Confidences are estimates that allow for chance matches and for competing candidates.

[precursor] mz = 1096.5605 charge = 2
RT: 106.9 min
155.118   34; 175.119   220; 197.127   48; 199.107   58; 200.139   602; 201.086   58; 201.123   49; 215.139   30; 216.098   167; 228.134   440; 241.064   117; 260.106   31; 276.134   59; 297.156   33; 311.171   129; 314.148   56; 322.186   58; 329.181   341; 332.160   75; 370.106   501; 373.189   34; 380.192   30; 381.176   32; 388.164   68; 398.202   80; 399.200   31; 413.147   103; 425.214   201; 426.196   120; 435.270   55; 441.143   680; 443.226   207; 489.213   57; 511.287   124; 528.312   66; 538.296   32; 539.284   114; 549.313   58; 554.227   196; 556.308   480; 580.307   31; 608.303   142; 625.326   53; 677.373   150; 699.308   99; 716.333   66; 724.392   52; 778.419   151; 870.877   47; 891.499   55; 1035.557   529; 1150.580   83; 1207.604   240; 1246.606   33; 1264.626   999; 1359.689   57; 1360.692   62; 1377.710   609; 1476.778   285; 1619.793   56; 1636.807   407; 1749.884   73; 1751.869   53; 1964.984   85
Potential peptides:
#1 (+57.02)-GITNLC(+57.02)VIGGDGSLTGANLFR | 30%
#2 (+57.02)-GITNLC(+57.02)VIGGDGSLTGANIFR | 30%
#3 something else | 40%
The I/L forms fit the peaks equally well.
Neutral mass: 2191.106 Da
Explained peaks, taking the likeliest candidate: 175.12 -> y1; 197.13 -> internal IT-H2O; 200.14 -> a2; 201.12 -> internal SL; 215.14 -> internal IT; 216.10 -> internal TN; 228.13 -> b2; 260.11 -> internal C(+57.02)V; 311.17 -> b3-H2O; 322.19 -> y2; 329.18 -> b3; 373.19 -> internal LC(+57.02)V; 388.16 -> internal NLC(+57.02); 425.21 -> b4-H2O; 426.20 -> b4-NH3; 435.27 -> y3; 443.23 -> b4; 489.21 -> internal TNLC(+57.02); 528.31 -> a5; 538.30 -> b5-H2O; 539.28 -> b5-NH3; 549.31 -> y4; 556.31 -> b5; 677.37 -> y6; 699.31 -> b6-NH3; 716.33 -> b6; 778.42 -> y7; 891.50 -> y8; 1035.56 -> y10; 1150.58 -> y11; 1207.60 -> y12; 1246.61 -> y13-H2O; 1264.63 -> y13; 1359.69 -> y14-H2O; 1360.69 -> y14-NH3; 1377.71 -> y14; 1476.78 -> y15; 1619.79 -> y16-NH3; 1636.81 -> y16; 1749.88 -> y17; 1964.98 -> y19

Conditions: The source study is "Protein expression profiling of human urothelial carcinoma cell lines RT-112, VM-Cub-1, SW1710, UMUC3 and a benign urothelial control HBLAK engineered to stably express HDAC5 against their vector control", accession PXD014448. Organism of origin: Homo sapiens. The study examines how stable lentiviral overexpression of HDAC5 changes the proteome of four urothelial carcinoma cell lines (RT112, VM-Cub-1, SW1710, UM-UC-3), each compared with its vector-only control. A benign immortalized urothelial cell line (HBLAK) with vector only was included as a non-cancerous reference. Experimental condition: strain: UM-UC-3; material: cultured cells; genotype: HDAC5 overexpression (lentiviral); health: urothelial carcinoma; medium: DMEM GlutaMAX with 10% fetal calf serum. The enzyme used for digestion was trypsin. Fragment spectra were generated by HCD and measured on Q Exactive.